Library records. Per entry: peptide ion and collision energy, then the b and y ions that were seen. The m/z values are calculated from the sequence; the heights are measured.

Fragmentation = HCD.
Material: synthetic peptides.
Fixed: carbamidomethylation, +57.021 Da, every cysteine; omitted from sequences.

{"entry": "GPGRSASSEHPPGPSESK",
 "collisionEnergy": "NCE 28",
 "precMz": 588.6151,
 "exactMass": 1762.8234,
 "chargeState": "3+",
 "mz": [147.11, 155.08, 234.14, 351.18, 399.70, 468.23, 483.72, 532.25, 532.75, 547.27, 580.78, 604.29, 609.29, 701.35, 765.85, 798.40, 809.37, 829.38, 966.44],
 "RelativeIntensity": [8, 2, 38, 7, 100, 7, 74, 15, 10, 2, 3, 6, 5, 35, 51, 63, 14, 34, 56],
 "ion": ["y1", "b2", "y2", "y7^2", "y8^2", "y9^2", "b10^2", "b11^2", "y10^2", "y5", "b12^2", "y6", "b13^2", "y7", "b16^2", "y8", "b17^2", "b9", "b10"]}

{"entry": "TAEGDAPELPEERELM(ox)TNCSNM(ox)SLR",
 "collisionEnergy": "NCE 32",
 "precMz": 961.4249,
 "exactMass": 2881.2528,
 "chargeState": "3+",
 "mz": [173.09, 175.12, 288.20, 302.13, 359.16, 375.24, 474.18, 499.21, 545.22, 636.31, 723.35, 771.32, 819.39, 822.37, 883.38, 884.40, 886.89, 951.41, 981.45, 997.42, 999.94, 1000.45, 1056.48, 1098.47, 1121.00, 1169.53, 1205.05, 1262.56, 1291.07, 1355.59],
 "RelativeIntensity": [82, 16, 4, 22, 7, 4, 18, 4, 16, 2, 7, 4, 4, 7, 7, 7, 13, 2, 2, 7, 78, 91, 27, 9, 9, 100, 22, 9, 11, 11],
 "ion": ["b2", "y1", "y2", "b3", "b4", "y3", "b5", "y8^2", "b6", "y5", "y6", "b8", "b15^2", "y13^2", "y7", "b9", "y14^2", "y15^2", "b10", "y8", "y16^2", "b18^2", "y17^2", "y9", "y18^2", "y19^2", "y20^2", "y21^2", "y22^2", "y23^2"]}

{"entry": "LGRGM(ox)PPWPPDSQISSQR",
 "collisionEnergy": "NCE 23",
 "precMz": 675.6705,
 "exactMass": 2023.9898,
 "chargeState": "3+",
 "mz": [314.67, 363.19, 456.23, 477.24, 504.76, 531.27, 557.78, 590.33, 610.80, 654.31, 718.34, 747.87, 774.89, 805.42, 911.46, 920.44, 1017.50, 1114.55],
 "RelativeIntensity": [2, 4, 25, 4, 16, 5, 100, 2, 1, 2, 2, 6, 2, 2, 40, 1, 17, 22],
 "ion": ["b6^2", "b7^2", "b8^2", "y4", "b9^2", "b5", "y10^2", "y5", "b11^2", "b12^2", "b13^2", "y13^2", "b14^2", "y7", "b8", "y8", "y9", "y10"]}

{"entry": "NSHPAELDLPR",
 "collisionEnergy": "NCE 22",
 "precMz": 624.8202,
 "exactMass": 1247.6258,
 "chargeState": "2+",
 "mz": [175.12, 202.08, 272.17, 339.14, 385.26, 455.75, 500.28, 507.23, 524.28, 567.80, 613.37, 636.27, 742.41, 749.36, 813.45, 864.38, 910.50, 977.47, 1047.56],
 "RelativeIntensity": [1, 1, 4, 63, 27, 5, 2, 1, 100, 8, 5, 5, 3, 2, 4, 18, 90, 3, 2],
 "ion": ["y1", "b2", "y2", "b3", "y3", "y8^2", "y4", "b5", "y9^2", "y10^2", "y5", "b6", "y6", "b7", "y7", "b8", "y8", "b9", "y9"]}

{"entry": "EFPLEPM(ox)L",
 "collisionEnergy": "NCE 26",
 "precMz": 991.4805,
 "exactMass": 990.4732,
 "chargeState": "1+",
 "mz": [277.12, 279.14, 374.17, 376.19, 505.23, 616.30, 715.37],
 "RelativeIntensity": [1, 4, 1, 100, 3, 10, 29],
 "ion": ["b2", "y2", "b3", "y3", "y4", "b5", "y6"]}

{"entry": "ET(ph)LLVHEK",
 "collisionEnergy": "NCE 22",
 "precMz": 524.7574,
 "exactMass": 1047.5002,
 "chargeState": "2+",
 "mz": [147.11, 276.16, 311.06, 369.73, 413.21, 424.15, 460.24, 512.28, 537.23, 625.37, 636.30, 738.45, 773.36, 902.40],
 "RelativeIntensity": [21, 32, 19, 23, 94, 12, 10, 100, 17, 76, 5, 50, 21, 9],
 "ion": ["y1", "y2", "b2", "y6^2", "y3", "b3", "y7^2", "y4", "b4", "y5", "b5", "y6", "b6", "b7"]}

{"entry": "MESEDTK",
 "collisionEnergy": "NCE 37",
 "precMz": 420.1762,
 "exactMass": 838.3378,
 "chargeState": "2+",
 "mz": [147.11, 248.16, 261.09, 363.19, 492.23, 579.26, 708.30],
 "RelativeIntensity": [60, 100, 10, 20, 4, 30, 14],
 "ion": ["y1", "y2", "b2", "y3", "y4", "y5", "y6"]}

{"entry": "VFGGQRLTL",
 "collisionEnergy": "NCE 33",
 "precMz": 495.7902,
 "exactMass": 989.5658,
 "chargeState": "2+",
 "mz": [132.10, 233.15, 247.14, 304.17, 446.26, 502.33, 630.39, 645.35, 687.41, 744.44, 891.50],
 "RelativeIntensity": [2, 2, 6, 1, 2, 2, 2, 2, 8, 100, 30],
 "ion": ["y1", "y2", "b2", "b3", "y8^2", "y4", "y5", "b6", "y6", "y7", "y8"]}

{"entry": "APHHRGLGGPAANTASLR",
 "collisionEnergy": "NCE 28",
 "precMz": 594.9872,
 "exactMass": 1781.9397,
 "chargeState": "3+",
 "mz": [169.10, 175.12, 306.16, 385.21, 442.24, 446.27, 450.75, 490.76, 526.28, 547.32, 561.80, 618.82, 661.36, 670.87, 739.40, 748.38, 803.44, 807.93, 883.46, 1014.53],
 "RelativeIntensity": [10, 10, 14, 10, 29, 14, 14, 10, 19, 19, 24, 10, 33, 19, 100, 5, 10, 90, 10, 10],
 "ion": ["b2", "y1", "b3", "b7^2", "b9^2", "y4", "y9^2", "b10^2", "b11^2", "y5", "b12^2", "b13^2", "y6", "y14^2", "y15^2", "b16^2", "y8", "y16^2", "b9", "y11"]}

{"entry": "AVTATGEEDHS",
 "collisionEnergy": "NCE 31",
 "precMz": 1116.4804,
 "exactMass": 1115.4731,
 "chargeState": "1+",
 "mz": [243.11, 358.14, 487.18, 673.24, 774.29, 874.38, 946.37, 1011.44],
 "RelativeIntensity": [83, 70, 45, 95, 100, 49, 58, 84],
 "ion": ["y2", "y3", "y4", "y6", "y7", "b9", "y9", "b10"]}

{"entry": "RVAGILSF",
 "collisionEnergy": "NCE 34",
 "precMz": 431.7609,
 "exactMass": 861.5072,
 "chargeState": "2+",
 "mz": [166.09, 253.12, 256.18, 327.21, 349.22, 384.24, 497.32, 610.40, 697.44],
 "RelativeIntensity": [92, 59, 2, 2, 2, 23, 100, 75, 30],
 "ion": ["y1", "y2", "b2", "b3", "b7^2", "b4", "b5", "b6", "b7"]}